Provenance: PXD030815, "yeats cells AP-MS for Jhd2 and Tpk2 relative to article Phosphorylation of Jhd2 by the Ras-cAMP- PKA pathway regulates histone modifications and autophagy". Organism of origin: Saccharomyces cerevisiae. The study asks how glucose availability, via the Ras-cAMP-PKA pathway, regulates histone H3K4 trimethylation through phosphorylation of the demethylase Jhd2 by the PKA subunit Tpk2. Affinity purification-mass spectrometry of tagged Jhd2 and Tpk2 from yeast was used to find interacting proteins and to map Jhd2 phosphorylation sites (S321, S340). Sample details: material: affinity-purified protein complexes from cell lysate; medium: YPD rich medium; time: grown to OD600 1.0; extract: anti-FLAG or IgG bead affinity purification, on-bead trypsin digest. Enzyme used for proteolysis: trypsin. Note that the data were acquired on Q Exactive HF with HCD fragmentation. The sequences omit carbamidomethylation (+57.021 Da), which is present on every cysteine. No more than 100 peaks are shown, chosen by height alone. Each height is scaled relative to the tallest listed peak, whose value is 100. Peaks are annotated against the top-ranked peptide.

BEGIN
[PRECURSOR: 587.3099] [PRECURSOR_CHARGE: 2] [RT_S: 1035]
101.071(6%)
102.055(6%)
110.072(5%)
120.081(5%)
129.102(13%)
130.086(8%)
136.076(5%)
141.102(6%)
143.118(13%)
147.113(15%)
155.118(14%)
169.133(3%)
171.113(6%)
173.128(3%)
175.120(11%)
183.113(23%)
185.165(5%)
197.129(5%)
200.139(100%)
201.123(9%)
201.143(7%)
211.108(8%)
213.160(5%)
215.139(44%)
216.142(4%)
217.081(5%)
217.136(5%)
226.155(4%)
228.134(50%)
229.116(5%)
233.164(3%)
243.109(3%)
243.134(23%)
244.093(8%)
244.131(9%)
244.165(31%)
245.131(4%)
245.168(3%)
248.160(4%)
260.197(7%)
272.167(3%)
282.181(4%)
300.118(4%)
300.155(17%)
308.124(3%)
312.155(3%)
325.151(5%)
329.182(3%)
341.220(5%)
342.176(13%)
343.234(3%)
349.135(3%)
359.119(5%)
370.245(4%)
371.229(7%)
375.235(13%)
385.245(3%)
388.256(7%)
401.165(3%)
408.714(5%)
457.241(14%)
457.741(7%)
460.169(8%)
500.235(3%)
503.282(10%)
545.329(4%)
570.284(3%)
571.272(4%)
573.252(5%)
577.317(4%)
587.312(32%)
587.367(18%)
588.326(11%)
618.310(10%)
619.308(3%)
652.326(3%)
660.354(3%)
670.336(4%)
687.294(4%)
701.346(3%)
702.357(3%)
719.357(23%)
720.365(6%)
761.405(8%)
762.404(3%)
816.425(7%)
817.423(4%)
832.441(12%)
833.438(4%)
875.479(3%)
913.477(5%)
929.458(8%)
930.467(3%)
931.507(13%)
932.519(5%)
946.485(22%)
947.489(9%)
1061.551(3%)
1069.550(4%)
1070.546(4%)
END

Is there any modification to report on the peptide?
No, none to report.

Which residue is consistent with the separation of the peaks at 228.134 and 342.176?
The interval measures 114.042 and matches asparagine (N), residue mass 114.043.

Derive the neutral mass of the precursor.
Taking the proton mass 1.00728 off the m/z and then multiplying by 2 gives 1172.605 Da.

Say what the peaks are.
147.113: y1
260.197: y2
388.256: y3
503.282: y4
618.310: y5
719.357: y6
832.441: y7
946.485: y8
228.134: b2
342.176: b3
129.102: y1-H2O
130.086: y1-NH3
370.245: y3-H2O
371.229: y3-NH3
701.346: y6-H2O
929.458: y8-NH3
211.108: b2-NH3
325.151: b3-NH3
200.139: a2
587.312: precursor++
329.182: internal-NLT
341.220: internal-LNL
359.119: internal-DDQ
460.169: internal-TDDQ
101.071: Q immonium
201.143: a2 M+1
619.308: y5 M+1
720.365: y6 M+1
833.438: y7 M+1
930.467: y8-NH3 M+1
947.489: y8 M+1

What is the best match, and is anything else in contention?
NLNLTDDQIK (confidence 99%)